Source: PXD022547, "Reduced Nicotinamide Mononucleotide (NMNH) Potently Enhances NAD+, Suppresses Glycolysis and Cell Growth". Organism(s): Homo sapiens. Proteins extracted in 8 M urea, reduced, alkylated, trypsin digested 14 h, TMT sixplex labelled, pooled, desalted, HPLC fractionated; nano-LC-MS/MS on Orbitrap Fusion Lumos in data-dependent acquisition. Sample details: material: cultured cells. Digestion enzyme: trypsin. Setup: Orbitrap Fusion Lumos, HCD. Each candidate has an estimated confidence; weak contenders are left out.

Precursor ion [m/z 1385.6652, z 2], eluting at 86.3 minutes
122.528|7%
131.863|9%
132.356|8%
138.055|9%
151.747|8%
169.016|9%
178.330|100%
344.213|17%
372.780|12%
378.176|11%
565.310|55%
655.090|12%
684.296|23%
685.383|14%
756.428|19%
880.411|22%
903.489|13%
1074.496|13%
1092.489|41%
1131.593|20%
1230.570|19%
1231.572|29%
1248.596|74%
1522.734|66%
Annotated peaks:
1248.596,y11
1522.734,b12
565.310,y5
1231.572,y11-NH3
684.296,int. PRDAED
880.411,y8
1131.593,b9
756.428,b6
1230.570,y11-H2O
344.213,b2
685.383,b5
903.489,b7
378.176,y3-NH3
Top candidate: [+229.1629]-GGPPFAFVEFEDPRDAEDAVYGR
Certainty: 90%
Other possibilities: nothing close
Modified residues: a TMT 6/10/11-plex tag on the N-terminus | Molecular formula: C123[13C]4H181N30[15N]O39 | Monoisotopic mass: 2769.3237 Da | Matched intensity: 63% | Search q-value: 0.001 | Source protein: Serine/arginine-rich splicing factor 1 (SRSF1, Q07955) | Species: Homo sapiens